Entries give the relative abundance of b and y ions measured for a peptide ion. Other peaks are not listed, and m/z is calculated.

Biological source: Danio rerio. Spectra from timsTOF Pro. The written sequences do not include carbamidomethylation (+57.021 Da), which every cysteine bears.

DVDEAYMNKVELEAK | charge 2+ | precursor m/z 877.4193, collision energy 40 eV
215.103	59	b2
218.150	57	y2
330.130	97	b3
347.193	21	y3
459.172	51	b4
460.277	46	y4
530.209	73	b5
589.319	100	y5
688.388	30	y6
693.273	61	b6
816.483	17	y7
824.313	18	b7
930.525	19	y8
938.356	10	b8
1061.566	64	y9
1066.451	10	b9
1165.519	10	b10
1224.629	32	y10
1294.562	9	b11
1295.666	8	y11

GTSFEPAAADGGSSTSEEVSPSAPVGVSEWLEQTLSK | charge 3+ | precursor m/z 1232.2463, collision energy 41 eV
393.177	72	b4
448.277	84	y4
522.219	90	b5
576.335	88	y5
619.272	82	b6
690.309	18	b7
761.346	100	b8
786.917	86	y14^2
818.462	38	y7
822.436	78	y15^2
832.384	50	b9
914.478	92	y17^2
947.411	24	b10
957.994	96	y18^2
1004.541	22	y8
1072.050	92	y20^2
1336.565	18	b15
1467.696	94	y29^2
1587.260	96	y32^2

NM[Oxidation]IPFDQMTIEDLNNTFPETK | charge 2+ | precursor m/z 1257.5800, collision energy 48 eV
248.160	17	y2
262.086	30	b2
375.170	55	b3
377.203	9	y3
472.222	15	b4
474.256	100	y4
619.291	3	b5
621.324	23	y5
722.372	16	y6
734.318	23	b6
836.415	25	y7
862.376	6	b7
950.458	11	y8
993.417	17	b8
1063.542	3	y9
1094.464	3	b9
1178.569	24	y10
1207.549	3	b10
1307.611	5	y11
1420.695	14	y12
1521.743	12	y13
1652.784	11	y14

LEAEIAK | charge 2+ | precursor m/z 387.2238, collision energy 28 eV
218.150	42	y2
243.134	58	b2
314.171	100	b3
331.234	38	y3
443.214	15	b4
460.277	37	y4
531.314	36	y5
660.356	18	y6

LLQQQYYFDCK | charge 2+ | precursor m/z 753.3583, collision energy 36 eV
307.143	74	y2
355.234	94	b3
422.170	18	y3
483.293	100	b4
569.239	48	y4
611.351	72	b5
732.302	52	y5
895.365	22	y6
937.478	28	b7

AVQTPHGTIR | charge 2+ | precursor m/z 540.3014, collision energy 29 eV
288.203	11	y2
299.171	61	b3
389.251	17	y3
400.219	28	b4
446.272	64	y4
497.272	5	b5
583.331	49	y5
634.331	5	b6
680.384	100	y6
691.352	13	b7
781.432	46	y7
905.484	6	b9
909.490	30	y8
1008.559	17	y9

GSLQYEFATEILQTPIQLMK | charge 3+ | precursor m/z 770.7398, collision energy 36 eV
258.145	4	b3
278.153	17	y2
365.220	33	y6^2
386.203	28	b4
391.237	10	y3
415.744	10	y7^2
479.773	12	y8^2
519.296	19	y4
536.315	14	y9^2
549.267	16	b5
592.857	2	y10^2
632.380	9	y5
657.378	4	y11^2
678.309	13	b6
707.902	5	y12^2
729.433	100	y6
743.421	5	y13^2
816.955	2	y14^2
825.378	5	b7
830.480	99	y7
881.476	9	y15^2
896.415	12	b8
958.539	81	y8
963.008	8	y16^2
997.463	4	b9
1027.037	5	y17^2
1071.623	34	y9
1126.505	6	b10
1184.707	7	y10
1239.589	7	b11
1313.750	2	y11
1352.673	1	b12
1414.797	1	y12
1485.834	2	y13
1581.780	1	b14

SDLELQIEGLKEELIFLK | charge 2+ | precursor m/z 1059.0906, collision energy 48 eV
260.197	53	y2
316.150	43	b3
407.265	100	y3
445.193	64	b4
520.349	23	y4
558.277	98	b5
633.433	21	y5
686.336	26	b6
762.476	62	y6
799.420	21	b7
891.519	20	y7
928.462	34	b8
985.484	23	b9
1019.614	32	y8
1098.568	8	b10
1189.719	50	y10
1318.762	20	y11
1355.705	9	b12

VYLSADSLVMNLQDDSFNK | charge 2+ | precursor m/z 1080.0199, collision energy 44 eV
261.156	49	y2
263.139	55	b2
408.224	20	y3
463.255	52	b4
495.256	31	y4
534.292	19	b5
610.283	44	y5
649.319	63	b6
725.310	21	y6
736.351	36	b7
849.435	17	b8
853.369	35	y7
948.504	9	b9
966.453	59	y8
1079.544	9	b10
1080.496	100	y9
1211.536	12	y10
1306.671	19	b12
1310.604	25	y11
1423.689	31	y12
1696.785	8	y15

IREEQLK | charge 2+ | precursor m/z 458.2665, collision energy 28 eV
260.197	16	y2
270.192	9	b2
388.255	16	y3
399.235	27	b3
517.298	9	y4
528.278	100	b4
646.341	10	y5
656.336	97	b5
769.420	50	b6
802.442	3	y6

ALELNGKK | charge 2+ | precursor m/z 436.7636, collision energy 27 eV
275.208	53	y2
314.171	29	b3
332.229	33	y3
427.255	11	b4
446.272	48	y4
559.356	67	y5
598.320	8	b6
688.399	100	y6
801.483	24	y7

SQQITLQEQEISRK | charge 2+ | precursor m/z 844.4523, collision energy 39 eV
216.098	24	b2
303.214	24	y2
344.156	100	b3
390.246	49	y3
457.241	42	b4
503.330	26	y4
558.288	23	b5
632.373	22	y5
671.372	21	b6
760.431	26	y6
889.474	4	y7
928.473	8	b8
1017.532	17	y8
1056.532	4	b9
1130.616	16	y9
1231.664	38	y10
1344.748	17	y11

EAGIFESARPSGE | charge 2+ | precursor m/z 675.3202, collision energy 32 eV
258.108	43	b3
292.114	8	y3
371.193	29	b4
389.167	28	y4
518.261	15	b5
545.268	36	y5
616.305	24	y6
647.304	10	b6
703.337	67	y7
734.336	4	b7
832.380	100	y8
961.474	9	b9
979.448	66	y9
1092.532	5	y10
1145.559	11	b11
1149.553	8	y11
1220.591	4	y12